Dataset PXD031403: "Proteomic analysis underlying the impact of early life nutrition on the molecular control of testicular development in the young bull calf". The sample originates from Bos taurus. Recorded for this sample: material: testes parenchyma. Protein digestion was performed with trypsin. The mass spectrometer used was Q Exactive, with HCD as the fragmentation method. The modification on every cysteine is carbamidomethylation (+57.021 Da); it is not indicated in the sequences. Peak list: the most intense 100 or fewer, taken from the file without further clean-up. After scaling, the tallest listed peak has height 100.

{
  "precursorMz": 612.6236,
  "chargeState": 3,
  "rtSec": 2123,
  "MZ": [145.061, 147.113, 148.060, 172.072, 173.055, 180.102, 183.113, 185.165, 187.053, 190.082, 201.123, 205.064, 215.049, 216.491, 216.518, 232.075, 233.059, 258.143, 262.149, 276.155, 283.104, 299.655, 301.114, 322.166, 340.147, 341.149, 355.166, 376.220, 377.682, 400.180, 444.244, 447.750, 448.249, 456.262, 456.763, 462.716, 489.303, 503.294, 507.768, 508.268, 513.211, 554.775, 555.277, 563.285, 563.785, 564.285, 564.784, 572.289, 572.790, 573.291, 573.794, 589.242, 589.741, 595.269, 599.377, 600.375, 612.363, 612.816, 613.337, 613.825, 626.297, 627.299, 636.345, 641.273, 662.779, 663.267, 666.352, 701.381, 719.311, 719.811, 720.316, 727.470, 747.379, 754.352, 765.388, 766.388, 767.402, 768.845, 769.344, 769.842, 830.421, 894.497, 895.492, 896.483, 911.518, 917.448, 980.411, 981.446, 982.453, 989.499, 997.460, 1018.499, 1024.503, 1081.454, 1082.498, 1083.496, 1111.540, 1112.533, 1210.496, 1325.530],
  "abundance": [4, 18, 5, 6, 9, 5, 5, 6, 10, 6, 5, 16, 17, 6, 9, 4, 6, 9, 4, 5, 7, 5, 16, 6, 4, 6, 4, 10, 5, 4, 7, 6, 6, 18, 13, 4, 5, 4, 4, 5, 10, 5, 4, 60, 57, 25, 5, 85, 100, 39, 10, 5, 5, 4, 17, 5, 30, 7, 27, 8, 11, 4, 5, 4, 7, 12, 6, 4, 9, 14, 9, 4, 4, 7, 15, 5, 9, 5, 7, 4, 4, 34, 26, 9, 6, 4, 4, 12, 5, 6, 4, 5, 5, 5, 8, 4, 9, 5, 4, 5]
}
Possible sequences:
- IM(ox)HDIQTSEEM(ox)LTQK (very strong)
Mods: oxidation on M2 and oxidation on M11
Cleavages seen: 9 of 14
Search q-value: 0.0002
Source protein: IKBKB interacting protein (IKBIP, A0AAA9RXF3)
Residues: 148-162
Protein's organism: Bos taurus
Precursor neutral mass: 1834.849 Da
Residues whose order the peaks leave open: I1-D4, S8-E9, T13-Q14
Annotated peaks: 147.113: y1, 180.102: y3-NH3^2, 258.143: y2-NH3, 376.220: y3, 377.682: b6^2, 462.716: b8-H2O^2, 489.303: y4, 513.211: b4, 626.297: b5, 627.299: b5 isotope, 636.345: y5, 701.381: y6-CH4SO, 747.379: y6-H2O, 754.352: b6, 765.388: y6, 766.388: y6 isotope, 830.421: y7-CH4SO, 981.446: y8, 982.453: y8 isotope, 1018.499: y9-CH4SO, 1082.498: y9, 1083.496: y9 isotope
Likely also present: DGQVINETSQHHDDLE (3+), giving 148.060: y1, 173.055: b2, 301.114: b3, 400.180: b4, 980.411: y8, 1081.454: y9, 1210.496: y10